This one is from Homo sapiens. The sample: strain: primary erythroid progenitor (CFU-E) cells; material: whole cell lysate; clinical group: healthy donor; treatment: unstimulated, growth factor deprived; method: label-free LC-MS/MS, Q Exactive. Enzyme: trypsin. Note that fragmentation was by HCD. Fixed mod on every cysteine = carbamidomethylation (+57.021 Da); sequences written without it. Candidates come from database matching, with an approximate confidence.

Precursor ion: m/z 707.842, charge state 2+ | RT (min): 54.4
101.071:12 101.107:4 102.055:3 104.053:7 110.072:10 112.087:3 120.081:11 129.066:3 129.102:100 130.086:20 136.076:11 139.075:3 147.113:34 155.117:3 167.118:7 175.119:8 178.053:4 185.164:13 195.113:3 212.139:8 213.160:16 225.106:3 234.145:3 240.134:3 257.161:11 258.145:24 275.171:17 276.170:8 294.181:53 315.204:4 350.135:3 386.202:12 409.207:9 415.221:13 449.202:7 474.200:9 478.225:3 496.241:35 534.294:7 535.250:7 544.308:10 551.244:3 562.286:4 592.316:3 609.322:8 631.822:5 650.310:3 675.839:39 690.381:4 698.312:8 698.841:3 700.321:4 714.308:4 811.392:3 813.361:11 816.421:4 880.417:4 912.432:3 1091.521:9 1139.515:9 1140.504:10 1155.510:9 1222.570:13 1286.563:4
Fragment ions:
147.11 y1
275.17 y2
535.25 y4
698.31 y5
811.39 y6
1139.52 y9
1286.56 y10
880.42 b7
1140.50 b9
129.10 y1-H2O
130.09 y1-NH3
257.16 y2-H2O
258.15 y2-NH3
386.20 y3-H2O
1222.57 y10-CH4SO
212.14 b2-CH4SO
700.32 b6-NH3
816.42 b7-CH4SO
101.11 a1
675.84 precursor-CH4SO^2
698.84 precursor-H2O^2
101.07 imm(Q)
102.06 imm(E)
104.05 imm(M)
136.08 imm(Y)
Call: KM[Oxidation]AQELYMEQK (prob. 99%)
Monoisotopic mass: 1413.6632 Da; Share of listed intensity explained: 54%; Source protein: Eukaryotic translation initiation factor 3 subunit B (EIF3B, P55884); Taxon: Homo sapiens; Order taken from the database: A3-E5, M8-E9